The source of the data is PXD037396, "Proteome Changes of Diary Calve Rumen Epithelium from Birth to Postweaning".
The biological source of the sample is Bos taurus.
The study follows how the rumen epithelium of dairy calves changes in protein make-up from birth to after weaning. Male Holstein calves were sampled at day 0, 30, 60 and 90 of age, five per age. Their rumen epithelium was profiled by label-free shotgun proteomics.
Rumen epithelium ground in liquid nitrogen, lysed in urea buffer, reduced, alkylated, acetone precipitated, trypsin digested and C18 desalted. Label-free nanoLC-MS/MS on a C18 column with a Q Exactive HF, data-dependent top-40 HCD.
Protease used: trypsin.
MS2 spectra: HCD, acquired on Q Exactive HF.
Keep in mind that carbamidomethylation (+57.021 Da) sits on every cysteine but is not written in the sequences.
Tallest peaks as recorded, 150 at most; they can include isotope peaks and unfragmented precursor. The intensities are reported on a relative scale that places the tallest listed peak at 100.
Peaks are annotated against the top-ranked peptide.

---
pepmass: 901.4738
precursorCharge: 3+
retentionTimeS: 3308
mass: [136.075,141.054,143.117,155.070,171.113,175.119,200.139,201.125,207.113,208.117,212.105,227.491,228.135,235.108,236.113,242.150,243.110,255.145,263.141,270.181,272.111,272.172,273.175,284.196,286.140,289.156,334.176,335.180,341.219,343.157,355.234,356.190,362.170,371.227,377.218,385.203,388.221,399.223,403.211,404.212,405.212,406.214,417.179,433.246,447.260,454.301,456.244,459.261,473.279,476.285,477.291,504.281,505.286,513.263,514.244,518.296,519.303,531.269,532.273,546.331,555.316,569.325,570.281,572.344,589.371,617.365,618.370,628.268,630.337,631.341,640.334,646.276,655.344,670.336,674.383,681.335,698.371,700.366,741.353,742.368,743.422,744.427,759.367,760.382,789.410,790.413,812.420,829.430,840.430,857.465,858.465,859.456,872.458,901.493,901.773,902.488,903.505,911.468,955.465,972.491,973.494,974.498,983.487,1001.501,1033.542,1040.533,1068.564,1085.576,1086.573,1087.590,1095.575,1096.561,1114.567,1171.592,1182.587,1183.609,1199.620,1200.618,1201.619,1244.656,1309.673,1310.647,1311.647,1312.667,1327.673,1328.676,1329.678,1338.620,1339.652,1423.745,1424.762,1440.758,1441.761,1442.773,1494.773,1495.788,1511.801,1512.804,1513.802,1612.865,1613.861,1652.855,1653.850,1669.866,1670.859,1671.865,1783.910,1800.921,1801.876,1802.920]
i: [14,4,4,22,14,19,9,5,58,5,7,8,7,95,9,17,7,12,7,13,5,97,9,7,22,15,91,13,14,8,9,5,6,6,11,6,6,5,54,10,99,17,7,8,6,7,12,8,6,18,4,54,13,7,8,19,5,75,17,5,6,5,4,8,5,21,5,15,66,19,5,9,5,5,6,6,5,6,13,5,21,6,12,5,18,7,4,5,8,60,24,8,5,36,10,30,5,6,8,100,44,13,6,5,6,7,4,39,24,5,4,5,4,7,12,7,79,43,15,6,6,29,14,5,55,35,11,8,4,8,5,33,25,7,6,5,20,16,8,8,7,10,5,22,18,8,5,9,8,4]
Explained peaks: [(175.12, "y1 +R"), (272.17, "y2 +P"), (403.21, "y3 +M"), (531.27, "y4 +Q"), (630.34, "y5 +V"), (743.42, "y6 +L"), (857.47, "y7 +N"), (972.49, "y8 +D"), (1085.58, "y9 +L"), (1199.62, "y10 +N"), (1327.67, "y11 +Q"), (1440.76, "y12 +L"), (1511.80, "y13 +A"), (1669.87, "y15 +GT"), (1800.92, "y16 +M"), (790.41, "y22^3"), (235.11, "b2 +AY"), (334.18, "b3 +V"), (405.21, "b4 +A"), (504.28, "b5 +V"), (617.37, "b6 +L"), (674.38, "b7 +G"), (789.41, "b8 +D"), (1033.54, "b10 +IM"), (255.15, "y2-NH3"), (385.20, "y3-H2O"), (513.26, "y4-H2O"), (514.24, "y4-NH3"), (840.43, "y7-NH3"), (955.47, "y8-NH3"), (1182.59, "y10-NH3"), (1309.67, "y11-H2O"), (1310.65, "y11-NH3"), (1423.75, "y12-NH3"), (1494.77, "y13-NH3"), (207.11, "a2"), (377.22, "a4"), (476.29, "a5"), (589.37, "a6"), (143.12, "internal VA-CO"), (171.11, "internal VA"), (200.14, "internal NL-CO"), (228.14, "internal NL"), (242.15, "internal LQ"), (243.11, "internal QN"), (263.14, "internal YV"), (270.18, "internal VAV"), (284.20, "internal AVL"), (286.14, "internal LGD"), (341.22, "internal LVQ"), (356.19, "internal LQN"), (399.22, "internal LGDI"), (417.18, "internal GDIM"), (433.25, "internal YVAV"), (456.24, "internal LDNL"), (136.08, "imm(Y)"), (208.12, "a2+i"), (236.11, "b2+i"), (273.18, "y2+i"), (335.18, "b3+i"), (404.21, "y3+i"), (406.21, "b4+i"), (477.29, "a5+i"), (505.29, "b5+i"), (532.27, "y4+i"), (618.37, "b6+i"), (631.34, "y5+i"), (744.43, "y6+i"), (858.47, "y7+i"), (973.49, "y8+i"), (974.50, "y8+2i"), (1086.57, "y9+i"), (1200.62, "y10+i"), (1201.62, "y10+2i"), (1311.65, "y11-NH3+i"), (1328.68, "y11+i"), (1329.68, "y11+2i"), (1441.76, "y12+i"), (1442.77, "y12+2i"), (1495.79, "y13-NH3+i"), (1512.80, "y13+i"), (1513.80, "y13+2i"), (1670.86, "y15+i"), (1671.87, "y15+2i")]
Candidate sequences:
- AYVAVLGDIMGTALQNLDNLVQMPR	high, 99%
Modified residues: none; Elemental formula: C118H196N32O36S2; Calculated monoisotopic mass: 2701.3931 Da; Share of listed intensity explained: 79%; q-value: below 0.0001; Species: Bos taurus; Neutral mass: 2701.400 Da